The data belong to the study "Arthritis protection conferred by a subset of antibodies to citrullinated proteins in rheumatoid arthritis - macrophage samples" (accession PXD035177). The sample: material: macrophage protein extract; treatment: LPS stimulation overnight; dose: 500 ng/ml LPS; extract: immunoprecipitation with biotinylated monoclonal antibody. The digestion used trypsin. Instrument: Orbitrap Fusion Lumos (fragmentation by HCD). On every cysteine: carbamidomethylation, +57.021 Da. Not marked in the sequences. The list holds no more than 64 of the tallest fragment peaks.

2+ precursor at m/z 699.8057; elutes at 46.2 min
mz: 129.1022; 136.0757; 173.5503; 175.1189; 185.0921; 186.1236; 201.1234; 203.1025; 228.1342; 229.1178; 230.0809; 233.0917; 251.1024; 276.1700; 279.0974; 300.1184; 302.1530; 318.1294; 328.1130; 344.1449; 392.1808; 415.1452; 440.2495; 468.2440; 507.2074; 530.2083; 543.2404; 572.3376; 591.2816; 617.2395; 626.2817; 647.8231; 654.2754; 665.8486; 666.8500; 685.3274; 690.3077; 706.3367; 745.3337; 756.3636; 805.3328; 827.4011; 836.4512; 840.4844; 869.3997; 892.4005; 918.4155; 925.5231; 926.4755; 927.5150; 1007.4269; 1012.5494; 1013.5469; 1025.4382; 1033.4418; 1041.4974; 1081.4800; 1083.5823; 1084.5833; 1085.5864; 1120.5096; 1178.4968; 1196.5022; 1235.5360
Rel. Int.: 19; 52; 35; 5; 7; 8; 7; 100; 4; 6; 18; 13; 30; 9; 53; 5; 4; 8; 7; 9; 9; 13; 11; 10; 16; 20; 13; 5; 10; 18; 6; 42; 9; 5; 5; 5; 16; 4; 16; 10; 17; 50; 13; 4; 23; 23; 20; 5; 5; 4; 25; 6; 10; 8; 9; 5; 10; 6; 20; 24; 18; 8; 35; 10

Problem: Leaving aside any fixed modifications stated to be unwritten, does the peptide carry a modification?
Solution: Nope.

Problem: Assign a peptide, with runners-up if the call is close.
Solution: YDLDFKSPDDPS
Estimated probability: 99%

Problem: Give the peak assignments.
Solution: 203.1025 = y2, 318.1294 = y3, 530.2083 = y5, 617.2395 = y6, 745.3337 = y7, 892.4005 = y8, 1007.4269 = y9, 1120.5096 = y10, 1235.5360 = y11, 279.0974 = b2, 392.1808 = b3, 507.2074 = b4, 654.2754 = b5, 869.3997 = b7, 1081.4800 = b9, 1196.5022 = b10, 185.0921 = y2-H2O, 300.1184 = y3-H2O, 415.1452 = y4-H2O, 1178.4968 = b10-H2O, 251.1024 = a2, 626.2817 = a5, 201.1234 = DL-CO internal, 229.1178 = DL internal, 276.1700 = FK internal, 328.1130 = PDD internal, 344.1449 = DLD internal, 136.0757 = imm(Y)

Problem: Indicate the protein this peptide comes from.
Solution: Alpha-enolase (Eno1, P17182), residues 257 to 268.

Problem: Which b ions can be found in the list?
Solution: b2, b3, b4, b5, b7, b9 and b10.

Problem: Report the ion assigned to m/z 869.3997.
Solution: Peak at m/z 869.3997, assigned b7: the first 7 residues (YDLDFKS), charge 1+.

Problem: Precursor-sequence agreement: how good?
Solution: Since the calculated m/z is 699.8066, the error works out to -1.3 ppm.